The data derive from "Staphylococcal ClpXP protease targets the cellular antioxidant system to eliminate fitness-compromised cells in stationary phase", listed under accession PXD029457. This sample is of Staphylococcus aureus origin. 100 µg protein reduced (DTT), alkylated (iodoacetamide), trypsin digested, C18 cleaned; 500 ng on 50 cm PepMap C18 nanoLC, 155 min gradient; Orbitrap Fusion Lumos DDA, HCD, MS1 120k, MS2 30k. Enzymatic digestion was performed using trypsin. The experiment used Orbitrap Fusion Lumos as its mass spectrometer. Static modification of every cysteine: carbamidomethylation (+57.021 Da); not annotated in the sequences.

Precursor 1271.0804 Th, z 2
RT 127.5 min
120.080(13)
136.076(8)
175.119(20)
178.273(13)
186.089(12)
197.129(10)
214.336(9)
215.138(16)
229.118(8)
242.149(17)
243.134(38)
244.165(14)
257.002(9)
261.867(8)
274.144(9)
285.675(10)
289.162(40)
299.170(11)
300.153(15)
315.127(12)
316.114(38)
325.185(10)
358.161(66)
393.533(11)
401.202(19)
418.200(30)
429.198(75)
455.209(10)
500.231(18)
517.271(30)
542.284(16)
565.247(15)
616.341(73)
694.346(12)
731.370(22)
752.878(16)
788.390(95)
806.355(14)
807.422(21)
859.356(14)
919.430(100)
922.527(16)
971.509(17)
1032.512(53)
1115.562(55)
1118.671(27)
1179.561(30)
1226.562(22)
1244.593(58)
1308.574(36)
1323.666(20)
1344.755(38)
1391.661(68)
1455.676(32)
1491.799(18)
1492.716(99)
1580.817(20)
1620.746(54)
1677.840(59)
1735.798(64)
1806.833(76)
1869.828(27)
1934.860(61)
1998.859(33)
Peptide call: LEDAIEADQTFEM(ox)LMGDVVENR
Confidence in the match: high, 99%
Not ruled out: n/a
PTMs: oxidation on M13; Chemical formula: C106H169N27O41S2; Calculated monoisotopic mass: 2540.1411 Da; Matched intensity: 60%; Backbone bonds with an ion: 15 of 21; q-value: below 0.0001
Ion assignments:
120.080,F immonium
175.119,y1
215.138,a2
243.134,b2
289.162,y2
300.153,internal DAI
316.114,internal EDA
358.161,b3
401.202,a4
418.200,y3
429.198,b4
517.271,y4
542.284,b5
616.341,y5
731.370,y6
788.390,y7
919.430,y8
1032.512,y9
1179.561,y10
1244.593,y11-CH4SO
1391.661,y12-CH4SO
1455.676,y12
1492.716,y13-CH4SO
1735.798,y15-CH4SO
1806.833,y16-CH4SO